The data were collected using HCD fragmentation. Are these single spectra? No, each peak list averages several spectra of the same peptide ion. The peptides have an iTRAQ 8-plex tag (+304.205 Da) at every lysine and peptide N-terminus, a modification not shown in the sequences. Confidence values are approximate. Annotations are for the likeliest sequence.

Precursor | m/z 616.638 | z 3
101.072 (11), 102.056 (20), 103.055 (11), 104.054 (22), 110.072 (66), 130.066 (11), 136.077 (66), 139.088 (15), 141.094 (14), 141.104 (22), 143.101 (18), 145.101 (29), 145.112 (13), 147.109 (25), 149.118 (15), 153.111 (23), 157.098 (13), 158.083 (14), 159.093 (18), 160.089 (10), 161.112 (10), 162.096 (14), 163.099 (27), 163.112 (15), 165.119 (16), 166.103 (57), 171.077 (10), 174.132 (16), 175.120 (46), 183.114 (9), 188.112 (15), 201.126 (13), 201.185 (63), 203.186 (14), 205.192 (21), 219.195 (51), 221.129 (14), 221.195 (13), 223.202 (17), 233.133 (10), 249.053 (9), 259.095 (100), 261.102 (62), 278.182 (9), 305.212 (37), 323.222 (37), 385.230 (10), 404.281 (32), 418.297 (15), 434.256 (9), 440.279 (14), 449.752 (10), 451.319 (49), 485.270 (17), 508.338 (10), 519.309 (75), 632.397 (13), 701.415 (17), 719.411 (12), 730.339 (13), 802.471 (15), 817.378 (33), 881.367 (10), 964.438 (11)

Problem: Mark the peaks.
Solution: 175.120 -> y1+ +R; 881.367 -> y7+; 404.281 -> b1+ +V; 519.309 -> b2+ +D; 632.397 -> b3+ +L; 719.411 -> b4+ +S; 730.339 -> y6-CH4SO+; 817.378 -> y7-CH4SO+; 964.438 -> y8-CH4SO+; 701.415 -> b4-H2O+; 802.471 -> b5-H2O+; 102.056 -> imm E; 104.054 -> imm M; 305.212 -> whole tag

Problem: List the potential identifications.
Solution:
* VDLSTFSDEEVM[Oxidation]R (confident)

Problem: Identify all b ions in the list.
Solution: b1, b2, b3 and b4.

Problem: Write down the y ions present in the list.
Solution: y1 and y7.